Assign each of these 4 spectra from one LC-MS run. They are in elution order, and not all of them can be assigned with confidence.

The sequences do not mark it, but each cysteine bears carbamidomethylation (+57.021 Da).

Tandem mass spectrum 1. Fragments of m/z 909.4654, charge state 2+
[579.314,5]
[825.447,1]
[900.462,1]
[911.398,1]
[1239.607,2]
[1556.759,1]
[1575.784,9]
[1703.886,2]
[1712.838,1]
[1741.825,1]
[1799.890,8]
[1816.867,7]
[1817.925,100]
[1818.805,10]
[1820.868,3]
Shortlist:
#1 NKHQIENEVFPSTFK | highly likely, 90%
Formula: C82H124N22O25
Theoretical neutral mass: 1816.9108 Da
Matched intensity: 79%
Bond coverage: 4 of 14
Fragment annotation: y(5) 579.314 | y(7) 825.447 | precursor-H2O++ 900.462 | b(10) 1239.607 | y(13) 1575.784 | y(14) 1703.886 | precursor 1817.925

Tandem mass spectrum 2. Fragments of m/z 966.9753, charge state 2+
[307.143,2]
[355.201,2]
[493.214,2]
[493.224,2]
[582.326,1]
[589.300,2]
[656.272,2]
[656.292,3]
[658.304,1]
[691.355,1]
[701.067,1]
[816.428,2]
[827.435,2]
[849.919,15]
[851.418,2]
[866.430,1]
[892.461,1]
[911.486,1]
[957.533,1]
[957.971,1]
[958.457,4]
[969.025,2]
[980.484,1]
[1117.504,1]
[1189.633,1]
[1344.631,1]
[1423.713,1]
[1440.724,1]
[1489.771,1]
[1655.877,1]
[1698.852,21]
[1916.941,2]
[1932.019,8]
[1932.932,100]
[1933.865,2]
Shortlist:
#1 SFPKENLYNALYWCK | highly likely, 90%
Formula: C91H129N21O24S
Theoretical neutral mass: 1931.9240 Da
Matched intensity: 83%
Bond coverage: 6 of 14
Fragment annotation: y(2) 307.143 | int(PKE) 355.201 | y(3) 493.224 | int(PKENL) 582.326 | b(5) 589.300 | y(4) 656.292 | b(7) 816.428 | y(13)++ 849.919 | precursor-H2O++ 957.971 | precursor-NH3++ 958.457 | y(8) 1117.504 | y(10) 1344.631 | b(12)-NH3 1423.713 | b(12) 1440.724 | y(13) 1698.852 | precursor 1932.932

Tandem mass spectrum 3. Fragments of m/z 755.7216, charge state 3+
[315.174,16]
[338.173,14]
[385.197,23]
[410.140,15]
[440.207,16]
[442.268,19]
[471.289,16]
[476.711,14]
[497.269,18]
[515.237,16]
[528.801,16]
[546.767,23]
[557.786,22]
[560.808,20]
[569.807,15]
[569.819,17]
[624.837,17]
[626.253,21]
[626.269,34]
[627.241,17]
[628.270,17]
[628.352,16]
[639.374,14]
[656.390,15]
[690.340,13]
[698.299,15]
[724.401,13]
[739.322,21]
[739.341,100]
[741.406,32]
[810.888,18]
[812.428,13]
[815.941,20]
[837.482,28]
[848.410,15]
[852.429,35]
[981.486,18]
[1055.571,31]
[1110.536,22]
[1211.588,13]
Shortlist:
#1 SVAGSLIGGIAETQELLDFCGK | about even, 60%
Fragment annotation: b(6)-H2O 497.269 | y(5) 626.253 | b(9)-H2O 724.401 | y(6) 739.341 | y(15)-NH3++ 810.888 | b(10)-H2O 837.482 | y(7) 852.429 | y(8) 981.486 | b(12) 1055.571

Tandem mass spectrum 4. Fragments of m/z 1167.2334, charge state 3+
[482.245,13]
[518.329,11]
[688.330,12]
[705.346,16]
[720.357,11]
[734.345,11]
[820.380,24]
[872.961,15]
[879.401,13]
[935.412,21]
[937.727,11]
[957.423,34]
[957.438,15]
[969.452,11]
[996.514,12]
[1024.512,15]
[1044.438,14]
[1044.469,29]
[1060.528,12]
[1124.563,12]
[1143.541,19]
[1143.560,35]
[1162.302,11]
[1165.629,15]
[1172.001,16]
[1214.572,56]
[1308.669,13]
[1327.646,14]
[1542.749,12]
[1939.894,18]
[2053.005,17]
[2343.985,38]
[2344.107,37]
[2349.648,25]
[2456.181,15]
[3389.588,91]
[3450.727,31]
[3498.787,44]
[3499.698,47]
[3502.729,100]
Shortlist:
#1 SYVGQGLDDPNSTIYFSISQLGLSSM(ox)EIYGNK | highly likely, 90%
Formula: C154H235N37O54S
Theoretical neutral mass: 3498.6501 Da
Matched intensity: 26%
Bond coverage: 9 of 31
Fragment annotation: b(7)-NH3 688.330 | b(7) 705.346 | b(8) 820.380 | b(9) 935.412 | y(8) 957.438 | y(9) 1044.469 | y(11) 1214.572 | y(12) 1327.646 | y(14) 1542.749 | b(18)-H2O 1939.894 | y(18) 2053.005 | b(23) 2456.181

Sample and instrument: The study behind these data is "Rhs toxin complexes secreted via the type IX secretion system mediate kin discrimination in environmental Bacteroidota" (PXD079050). Source species: Chryseobacterium nematophagum. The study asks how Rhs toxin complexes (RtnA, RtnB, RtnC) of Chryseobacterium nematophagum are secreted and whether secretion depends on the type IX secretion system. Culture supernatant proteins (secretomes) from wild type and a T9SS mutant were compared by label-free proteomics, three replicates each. Recorded for this sample: material: culture supernatant (secreted proteins); genotype: wild type; time: overnight culture; extract: TCA precipitation. Proteolytic enzyme: trypsin. Spectra were acquired on timsTOF HT.